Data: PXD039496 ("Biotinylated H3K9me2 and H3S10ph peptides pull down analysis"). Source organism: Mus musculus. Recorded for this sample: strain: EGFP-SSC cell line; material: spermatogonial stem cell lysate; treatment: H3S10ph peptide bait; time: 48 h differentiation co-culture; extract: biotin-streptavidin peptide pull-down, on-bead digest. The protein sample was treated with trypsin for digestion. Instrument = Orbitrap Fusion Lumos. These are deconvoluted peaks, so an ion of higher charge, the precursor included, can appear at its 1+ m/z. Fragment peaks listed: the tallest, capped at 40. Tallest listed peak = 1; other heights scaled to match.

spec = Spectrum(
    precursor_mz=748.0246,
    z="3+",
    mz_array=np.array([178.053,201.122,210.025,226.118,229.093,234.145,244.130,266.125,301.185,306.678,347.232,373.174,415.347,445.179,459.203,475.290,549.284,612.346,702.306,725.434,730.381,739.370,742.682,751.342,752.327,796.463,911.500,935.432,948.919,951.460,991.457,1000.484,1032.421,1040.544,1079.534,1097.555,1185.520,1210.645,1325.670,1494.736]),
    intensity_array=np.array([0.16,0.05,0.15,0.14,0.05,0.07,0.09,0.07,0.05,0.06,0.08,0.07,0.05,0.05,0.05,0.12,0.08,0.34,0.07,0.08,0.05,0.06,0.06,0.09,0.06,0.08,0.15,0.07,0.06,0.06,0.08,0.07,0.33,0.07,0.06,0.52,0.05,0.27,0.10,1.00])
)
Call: DKETNNNTDLGEDAIHQLSK, 99%
Precursor error: +0.5 ppm | Intensity explained: 60% | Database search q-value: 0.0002 | From protein: WD repeat-containing protein 75 (Wdr75, Q3U821) | Species: Mus musculus | Observed mass: 2241.052 Da | Order taken from the database: D1-K2, T4-N6, N7-T8, S19-K20
Peak identities: 201.122 int LS; 226.118 b2-18; 229.093 int NN; 234.145 y2; 244.130 b2; 266.125 int HQ; 306.678 y5^2+; 347.232 y3; 373.174 b3; 459.203 b8^2+; 475.290 y4; 549.284 y10^2+; 612.346 y5; 702.306 b6; 725.434 y6; 796.463 y7; 911.500 y8; 991.457 y18-17^2+; 1032.421 b9; 1040.544 y9; 1079.534 y10-18; 1097.555 y10; 1185.520 b11-17; 1210.645 y11; 1325.670 y12